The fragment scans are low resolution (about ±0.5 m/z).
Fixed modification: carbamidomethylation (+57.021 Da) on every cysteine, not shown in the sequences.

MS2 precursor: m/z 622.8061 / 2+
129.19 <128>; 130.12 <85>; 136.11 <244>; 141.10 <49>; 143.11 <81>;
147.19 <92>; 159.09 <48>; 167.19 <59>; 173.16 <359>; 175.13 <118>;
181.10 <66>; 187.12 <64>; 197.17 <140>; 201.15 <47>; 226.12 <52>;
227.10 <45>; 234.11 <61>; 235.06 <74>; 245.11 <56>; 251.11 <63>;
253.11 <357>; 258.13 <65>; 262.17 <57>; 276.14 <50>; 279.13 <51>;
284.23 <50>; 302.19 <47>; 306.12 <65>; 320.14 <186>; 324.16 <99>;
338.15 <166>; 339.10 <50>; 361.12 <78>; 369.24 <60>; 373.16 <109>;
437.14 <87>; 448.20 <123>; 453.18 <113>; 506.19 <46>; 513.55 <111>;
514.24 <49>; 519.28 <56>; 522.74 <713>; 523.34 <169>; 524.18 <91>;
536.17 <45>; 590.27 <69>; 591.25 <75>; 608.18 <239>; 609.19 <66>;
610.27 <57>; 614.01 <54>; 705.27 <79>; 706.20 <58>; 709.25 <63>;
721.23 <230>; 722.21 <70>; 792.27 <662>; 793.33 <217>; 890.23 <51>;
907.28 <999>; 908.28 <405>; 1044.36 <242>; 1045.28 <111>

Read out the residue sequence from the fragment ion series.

Precursor m/z 622.8061, charge 2+, neutral mass 1243.598 Da.

y ladder as read from the C-terminus, with water plus a proton (19.018) as the base:
y1 175.13: +156.11 = R
y2 262.17: +87.04 = S
y3 361.12: +98.95 = V
y4 448.20: +87.08 = S
y5 608.18: +159.98 = C(+57.02)
y6 721.23: +113.05 = L/I
y7 792.27: +71.04 = A
y8 907.28: +115.01 = D
y9 1044.36: +137.08 = H
Mass difference, last y ion to MH+: 200.24 = possibly A + E, or L/I + S, or T + V

In the b series, reading runs from the N-terminus and begins at a proton (1.007):
b2 201.15: +200.14 = possibly A + E, or L/I + S, or T + V
b3 338.15: +137.00 = H
b4 453.18: +115.03 = D
b5 524.18: +71.00 = A

Together the steps give [200.14]HDALCSVSR, with each open stretch written as its mass. L is written for L/I.

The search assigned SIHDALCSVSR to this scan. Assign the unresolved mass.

200.14 Da is SI, whose residues add up to 200.116.
Whole peptide: calculated 1243.598 Da, measured 1243.598.

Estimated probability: 99%
Matched peaks:
a2 173.16
y1 175.13
b2 201.15
y2-NH3 245.11
y2 262.17
b3-H2O 320.14
b3 338.15
y3 361.12
y4 448.20
b4 453.18
b5-H2O 506.19
y9 2+ 522.74
b5 524.18
y5-H2O 590.27
y5-NH3 591.25
y5 608.18
y5 13C 609.19
y6 721.23
y6 13C 722.21
y7 792.27
y7 13C 793.33
y8-NH3 890.23
y8 907.28
y8 13C 908.28
y9 1044.36
y9 13C 1045.28